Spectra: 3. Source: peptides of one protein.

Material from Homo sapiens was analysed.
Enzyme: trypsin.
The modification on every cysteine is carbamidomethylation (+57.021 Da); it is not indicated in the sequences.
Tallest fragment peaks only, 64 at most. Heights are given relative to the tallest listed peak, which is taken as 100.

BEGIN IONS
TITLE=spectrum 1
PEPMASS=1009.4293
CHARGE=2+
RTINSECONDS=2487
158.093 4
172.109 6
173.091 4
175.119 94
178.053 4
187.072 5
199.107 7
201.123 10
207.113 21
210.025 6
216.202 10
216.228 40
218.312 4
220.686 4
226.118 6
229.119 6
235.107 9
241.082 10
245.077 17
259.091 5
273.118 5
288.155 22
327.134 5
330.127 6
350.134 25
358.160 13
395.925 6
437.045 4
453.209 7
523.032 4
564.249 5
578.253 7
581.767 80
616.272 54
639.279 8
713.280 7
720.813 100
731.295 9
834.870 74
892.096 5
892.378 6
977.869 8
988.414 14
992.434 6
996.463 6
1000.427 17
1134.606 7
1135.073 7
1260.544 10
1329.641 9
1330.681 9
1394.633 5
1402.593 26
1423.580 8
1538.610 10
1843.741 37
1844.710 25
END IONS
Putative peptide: SFDLDYDFQRDYYDR
How sure: secure
Assigned peaks: 175.12 (y1) | 453.21 (y3) | 616.27 (y4) | 731.30 (y5) | 581.77 (y8^2) | 639.28 (y9^2) | 720.81 (y10^2) | 834.87 (y12^2) | 892.38 (y13^2) | 235.11 (b2) | 350.13 (b3) | 1402.59 (b11) | 1843.74 (b14) | 158.09 (y1-17) | 273.12 (y2-17) | 713.28 (y5-18) | 1423.58 (y10-17) | 1538.61 (y11-17) | 207.11 (a2) | 1000.43 (precursor-18^2) | 201.12 (DL-28 internal) | 229.12 (DL internal) | 327.13 (YY internal)

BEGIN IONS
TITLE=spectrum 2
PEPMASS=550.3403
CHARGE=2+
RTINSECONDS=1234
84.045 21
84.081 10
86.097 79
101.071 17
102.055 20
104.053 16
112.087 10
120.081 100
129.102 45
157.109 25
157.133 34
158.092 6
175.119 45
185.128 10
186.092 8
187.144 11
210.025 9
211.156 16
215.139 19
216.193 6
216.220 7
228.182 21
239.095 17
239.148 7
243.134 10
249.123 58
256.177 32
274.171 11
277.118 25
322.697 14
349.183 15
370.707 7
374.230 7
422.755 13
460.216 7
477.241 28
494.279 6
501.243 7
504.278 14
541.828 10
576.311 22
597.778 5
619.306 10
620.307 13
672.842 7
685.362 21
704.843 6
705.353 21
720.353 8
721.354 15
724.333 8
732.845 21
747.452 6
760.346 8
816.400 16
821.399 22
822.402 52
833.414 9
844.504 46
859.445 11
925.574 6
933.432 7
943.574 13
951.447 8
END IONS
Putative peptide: RVPPPPPIAR
How sure: secure
Assigned peaks: 175.12 (y1) | 747.45 (y7) | 374.23 (y7^2) | 844.50 (y8) | 422.76 (y8^2) | 943.57 (y9) | 256.18 (b2) | 274.17 (b5^2) | 322.70 (b6^2) | 157.11 (y1-18) | 158.09 (y1-17) | 239.15 (b2-17) | 228.18 (a2) | 541.83 (precursor-17^2) | 86.10 (Imm-L/I) | 112.09 (Imm-R-17)

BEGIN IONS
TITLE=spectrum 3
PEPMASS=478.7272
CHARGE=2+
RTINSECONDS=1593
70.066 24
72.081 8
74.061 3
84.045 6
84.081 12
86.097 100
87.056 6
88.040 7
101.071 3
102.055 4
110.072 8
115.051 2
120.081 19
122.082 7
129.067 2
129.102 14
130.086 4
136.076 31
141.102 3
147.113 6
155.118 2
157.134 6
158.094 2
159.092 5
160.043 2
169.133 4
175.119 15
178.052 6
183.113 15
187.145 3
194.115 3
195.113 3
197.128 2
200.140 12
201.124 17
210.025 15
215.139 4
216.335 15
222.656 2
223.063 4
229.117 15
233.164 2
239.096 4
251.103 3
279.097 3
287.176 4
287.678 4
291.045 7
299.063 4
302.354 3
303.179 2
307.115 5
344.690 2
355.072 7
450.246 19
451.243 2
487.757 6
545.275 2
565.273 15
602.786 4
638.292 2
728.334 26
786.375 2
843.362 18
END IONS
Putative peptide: LDYDFQR
How sure: secure
Assigned peaks: 175.12 (y1) | 303.18 (y2) | 450.25 (y3) | 565.27 (y4) | 728.33 (y5) | 843.36 (y6) | 229.12 (b2) | 158.09 (y1-17) | 201.12 (a2) | 251.10 (DY-28 internal) | 279.10 (DY internal) | 84.05 (Imm-Q-17) | 86.10 (Imm-L/I) | 88.04 (Imm-D) | 101.07 (Imm-Q) | 120.08 (Imm-F) | 136.08 (Imm-Y)

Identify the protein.
Heterogeneous nuclear ribonucleoproteins C1/C2 (HNRNPC, P07910).

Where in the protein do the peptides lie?
SFDLDYDFQRDYYDR (121-135), LDYDFQR (124-130), RVPPPPPIAR (142-151).

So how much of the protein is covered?
The peptides cover 25 of the 306 residues, i.e. 8%.